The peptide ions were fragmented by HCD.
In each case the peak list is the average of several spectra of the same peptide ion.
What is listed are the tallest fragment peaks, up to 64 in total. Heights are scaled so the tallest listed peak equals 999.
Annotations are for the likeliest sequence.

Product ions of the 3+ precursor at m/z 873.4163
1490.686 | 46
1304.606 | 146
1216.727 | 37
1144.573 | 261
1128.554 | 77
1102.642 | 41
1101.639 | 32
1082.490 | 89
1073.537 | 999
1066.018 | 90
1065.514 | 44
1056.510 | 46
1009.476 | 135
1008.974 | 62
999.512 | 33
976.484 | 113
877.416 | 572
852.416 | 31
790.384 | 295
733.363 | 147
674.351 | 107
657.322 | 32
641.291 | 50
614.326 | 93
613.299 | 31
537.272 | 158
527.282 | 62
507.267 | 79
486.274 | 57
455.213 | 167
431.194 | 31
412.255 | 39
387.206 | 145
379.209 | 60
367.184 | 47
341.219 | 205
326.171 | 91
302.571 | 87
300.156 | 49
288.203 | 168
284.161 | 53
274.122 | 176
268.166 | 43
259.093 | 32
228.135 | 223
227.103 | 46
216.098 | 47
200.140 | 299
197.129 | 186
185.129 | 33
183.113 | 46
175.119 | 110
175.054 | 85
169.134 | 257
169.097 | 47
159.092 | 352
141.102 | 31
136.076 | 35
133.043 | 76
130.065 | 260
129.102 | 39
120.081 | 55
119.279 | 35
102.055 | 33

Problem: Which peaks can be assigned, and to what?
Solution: {"175.119": "y(1)", "379.209": "y(3)", "507.267": "y(4)", "733.363": "y(6)", "367.184": "y(6)(2+)", "790.384": "y(7)", "877.416": "y(8)", "976.484": "y(9)", "1073.537": "y(10)", "537.272": "y(10)(2+)", "1144.573": "y(11)", "1304.606": "y(12)", "1490.686": "y(13)", "228.135": "b(2)", "341.219": "b(3)", "412.255": "b(4)", "527.282": "b(5)", "674.351": "b(6)", "999.512": "b(9)", "1128.554": "b(10)", "1056.510": "y(10)-NH3", "657.322": "b(6)-NH3", "200.140": "a(2)", "141.102": "int AP-CO", "169.097": "int AP", "169.134": "int PV-CO", "185.129": "int LA", "197.129": "int PV", "227.103": "int PE", "259.093": "int EE", "268.166": "int APV", "284.161": "int PVS", "300.156": "int LAD", "326.171": "int PVE", "431.194": "int ADFP", "455.213": "int PVEE", "641.291": "int PVEEW", "102.055": "Imm-E", "120.081": "Imm-F", "133.043": "Imm-C(cam)", "159.092": "Imm-W"}

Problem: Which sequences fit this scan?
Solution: NLLADFPVEEWC(cam)APVSGPEQGFR
Assignment confidence: secure, 99%

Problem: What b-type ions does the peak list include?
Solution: b2, b3, b4, b5, b6, b9 and b10.

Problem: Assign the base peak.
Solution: m/z 1073.537 is identified as y(10), representing the last 10 residues (PVSGPEQGFR), charge 1+.